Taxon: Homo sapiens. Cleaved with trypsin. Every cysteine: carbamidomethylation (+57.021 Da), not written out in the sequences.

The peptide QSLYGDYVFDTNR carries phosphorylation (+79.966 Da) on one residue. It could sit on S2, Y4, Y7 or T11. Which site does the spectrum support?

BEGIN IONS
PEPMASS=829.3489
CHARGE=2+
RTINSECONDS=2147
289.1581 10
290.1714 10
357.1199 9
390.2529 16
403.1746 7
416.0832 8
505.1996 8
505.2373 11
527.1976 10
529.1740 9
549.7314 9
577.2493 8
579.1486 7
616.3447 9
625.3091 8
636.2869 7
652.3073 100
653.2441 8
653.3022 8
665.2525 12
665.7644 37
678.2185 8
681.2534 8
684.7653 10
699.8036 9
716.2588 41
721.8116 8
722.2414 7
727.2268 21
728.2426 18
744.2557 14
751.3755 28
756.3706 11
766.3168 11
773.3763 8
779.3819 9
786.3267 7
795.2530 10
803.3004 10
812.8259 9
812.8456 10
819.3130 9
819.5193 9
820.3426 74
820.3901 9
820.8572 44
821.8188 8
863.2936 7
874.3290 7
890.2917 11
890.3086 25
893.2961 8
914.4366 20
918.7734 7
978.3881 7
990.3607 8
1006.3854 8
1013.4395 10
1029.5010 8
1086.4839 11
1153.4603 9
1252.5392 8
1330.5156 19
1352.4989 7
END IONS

Y4 bears the modification, and the peptide is QSLY(+79.97)GDYVFDTNR. The evidence from y10^2 at 665.2525 and y11^2 at 721.8116 fits Y4 and not S2. The site that agrees with b6 at 744.2557, y7 at 914.4366 and y9 at 1086.4839 is Y4 and not Y7. Compatible with y5 at 652.3073, y6 at 751.3755 and y7 at 914.4366: Y4. Not compatible: T11.

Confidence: high
Identified fragments:
289.1581 → y2
416.0832 → int(Y(+79.97)GD)
505.2373 → y4
579.1486 → int(Y(+79.97)GDY)
652.3073 → y5
665.2525 → y10^2
721.8116 → y11^2
727.2268 → b6-NH3
744.2557 → b6
751.3755 → y6
820.3426 → prec-H2O^2
890.2917 → b7-NH3
914.4366 → y7
1006.3854 → b8
1086.4839 → y9
1153.4603 → b9
1352.4989 → b11-NH3